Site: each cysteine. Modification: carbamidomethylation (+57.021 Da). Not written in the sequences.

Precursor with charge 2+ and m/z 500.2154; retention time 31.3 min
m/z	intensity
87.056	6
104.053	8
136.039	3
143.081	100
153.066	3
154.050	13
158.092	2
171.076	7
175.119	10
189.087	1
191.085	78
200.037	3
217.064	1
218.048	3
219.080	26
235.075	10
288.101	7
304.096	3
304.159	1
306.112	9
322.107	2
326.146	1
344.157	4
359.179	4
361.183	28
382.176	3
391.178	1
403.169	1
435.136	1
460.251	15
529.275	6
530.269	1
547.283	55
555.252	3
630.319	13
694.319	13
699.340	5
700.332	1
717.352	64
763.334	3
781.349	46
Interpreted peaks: 104.053 [immonium M], 158.092 [y1-NH3], 175.119 [y1], 191.085 [a2], 217.064 [int(SM[Oxidation]-H2O)], 219.080 [b2], 235.075 [int(SM[Oxidation])], 288.101 [b3-H2O], 304.096 [int(SM[Oxidation]S-H2O)], 304.159 [y2], 306.112 [b3], 322.107 [int(SM[Oxidation]S)], 344.157 [y3-NH3], 359.179 [y7-CH4SO++], 361.183 [y3], 382.176 [y7-H2O++], 391.178 [y7++], 435.136 [b4-H2O], 460.251 [y4], 529.275 [y5-H2O], 547.283 [y5], 630.319 [y6-CH4SO], 694.319 [y6], 717.352 [y7-CH4SO], 763.334 [y7-H2O], 781.349 [y7]
Interpretation: SMSM[Oxidation]SVGER
ID confidence: 0.99
Mass error: +0.1 ppm
Bond coverage: 7 of 8
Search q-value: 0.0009
Measured neutral mass: 998.416 Da

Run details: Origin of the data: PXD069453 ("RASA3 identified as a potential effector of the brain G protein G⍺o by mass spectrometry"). The biological material was derived from Mus musculus. The sample: material: whole brain lysate immunoprecipitate; treatment: control IgG IP; extract: gel plug in-gel tryptic digest. The protease used was trypsin. For these measurements the instrument was Q Exactive Plus.